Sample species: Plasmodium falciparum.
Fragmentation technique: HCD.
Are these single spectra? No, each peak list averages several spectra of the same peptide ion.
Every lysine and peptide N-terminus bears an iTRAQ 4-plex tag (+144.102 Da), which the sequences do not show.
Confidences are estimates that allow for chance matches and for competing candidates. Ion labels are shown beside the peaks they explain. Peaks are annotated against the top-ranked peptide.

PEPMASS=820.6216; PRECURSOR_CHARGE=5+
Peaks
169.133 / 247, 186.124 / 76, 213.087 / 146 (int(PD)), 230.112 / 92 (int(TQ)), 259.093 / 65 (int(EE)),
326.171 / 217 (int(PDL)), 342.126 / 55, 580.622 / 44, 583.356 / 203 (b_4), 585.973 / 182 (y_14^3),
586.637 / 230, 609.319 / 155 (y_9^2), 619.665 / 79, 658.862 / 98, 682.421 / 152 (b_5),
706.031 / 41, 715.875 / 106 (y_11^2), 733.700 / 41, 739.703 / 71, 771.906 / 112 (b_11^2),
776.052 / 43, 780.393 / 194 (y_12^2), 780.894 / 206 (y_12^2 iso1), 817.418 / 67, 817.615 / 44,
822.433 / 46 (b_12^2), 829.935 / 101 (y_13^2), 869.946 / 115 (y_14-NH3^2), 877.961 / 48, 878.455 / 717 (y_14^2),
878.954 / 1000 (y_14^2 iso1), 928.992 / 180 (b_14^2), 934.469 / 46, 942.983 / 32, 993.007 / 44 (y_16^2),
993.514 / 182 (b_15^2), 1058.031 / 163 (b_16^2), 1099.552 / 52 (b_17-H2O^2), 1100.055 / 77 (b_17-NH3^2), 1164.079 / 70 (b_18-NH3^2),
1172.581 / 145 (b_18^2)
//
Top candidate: IPDLVTDENEKTNVEETQPVENVNNVNDDVRK
Confidence: high, 90%
Mods: only the fixed ones
Molecular formula: C164[13C]9H284N47[15N]3O64
Calculated monoisotopic mass: 4098.0718 Da
Matched intensity: 79%
Backbone bonds with an ion: 12 of 31
Residues the ladder does not order: I1-L4, T6-K11, N13-V14, T17-Q18, N22-V23, N24-K32